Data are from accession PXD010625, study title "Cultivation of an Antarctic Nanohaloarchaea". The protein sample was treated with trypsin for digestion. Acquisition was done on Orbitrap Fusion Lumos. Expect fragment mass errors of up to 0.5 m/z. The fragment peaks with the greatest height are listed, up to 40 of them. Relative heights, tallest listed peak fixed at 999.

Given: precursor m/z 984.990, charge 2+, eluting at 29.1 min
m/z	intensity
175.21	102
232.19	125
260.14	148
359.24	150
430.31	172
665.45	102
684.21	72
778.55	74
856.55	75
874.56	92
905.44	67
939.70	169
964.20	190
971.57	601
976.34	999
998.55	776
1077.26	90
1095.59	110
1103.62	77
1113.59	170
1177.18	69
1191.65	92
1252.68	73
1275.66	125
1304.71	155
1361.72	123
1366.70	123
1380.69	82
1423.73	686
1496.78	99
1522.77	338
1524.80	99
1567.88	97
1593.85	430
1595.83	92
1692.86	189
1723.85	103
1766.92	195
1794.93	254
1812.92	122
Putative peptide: C[Carbamidomethyl]VVAVGNRDGYLGYAQAR 99%
Formula: C84H133N27O26S
Monoisotopic mass: 1967.9636 Da
Intensity explained: 86%
Precursor neutral mass: 1967.965 Da
Matched peaks: y1+ (175.21) | y6+ (665.45) | y7+ (778.55) | y9+ (998.55) | y10+ (1113.59) | y17++ (905.44) | b2+ (260.14) | b3+ (359.24) | b4+ (430.31) | b8+ (856.55) | b9+ (971.57) | b11+ (1191.65) | b12+ (1304.71) | b13+ (1361.72) | b14+ (1524.80) | b15+ (1595.83) | b16+ (1723.85) | b17+ (1794.93) | y10-H2O+ (1095.59) | y11-NH3+ (1252.68) | y12-NH3+ (1366.70) | y13-NH3+ (1423.73) | y14-NH3+ (1522.77) | y15-NH3+ (1593.85) | y16-NH3+ (1692.86) | a2+ (232.19) | a14+ (1496.78) | a15+ (1567.88) | a17+ (1766.92) | prec-H2O++ (976.34)